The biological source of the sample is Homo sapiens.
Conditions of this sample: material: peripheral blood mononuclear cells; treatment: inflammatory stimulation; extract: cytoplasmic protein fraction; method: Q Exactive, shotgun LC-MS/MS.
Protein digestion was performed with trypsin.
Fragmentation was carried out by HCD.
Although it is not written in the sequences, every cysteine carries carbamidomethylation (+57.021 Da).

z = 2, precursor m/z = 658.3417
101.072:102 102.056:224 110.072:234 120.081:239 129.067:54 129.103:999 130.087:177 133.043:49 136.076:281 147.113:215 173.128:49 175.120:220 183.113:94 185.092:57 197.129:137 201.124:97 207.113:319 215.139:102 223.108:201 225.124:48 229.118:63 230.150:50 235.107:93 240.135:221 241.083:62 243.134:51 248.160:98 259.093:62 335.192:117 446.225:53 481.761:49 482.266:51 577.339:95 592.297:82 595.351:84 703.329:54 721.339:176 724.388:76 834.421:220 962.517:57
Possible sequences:
1. (-17.03)-QLEKLEEQSTK	secure
Modifications: cyclisation to pyroglutamate on the N-terminus; Molecular formula: C56H94N14O22; Intensity explained: 61%; Cleavages seen: 8 of 10; From protein: Signal transducer and activator of transcription 4 (STAT4, Q14765); Observed mass: 1314.669 Da; Order taken from the database: Q1-L2, E7-Q8
Ions assigned:
129.10,y1-18
207.11,b2-18
102.06,immonium E
834.42,y7
147.11,y1
130.09,y1-17
721.34,y6
197.13,a2
335.19,y3
101.07,immonium Q
248.16,y2
577.34,b5-18
595.35,b5
592.30,y5
724.39,b6
962.52,y8
703.33,y6-18
446.23,y4-17
482.27,b4
230.15,y2-18
481.76,y8(2+)
225.12,b2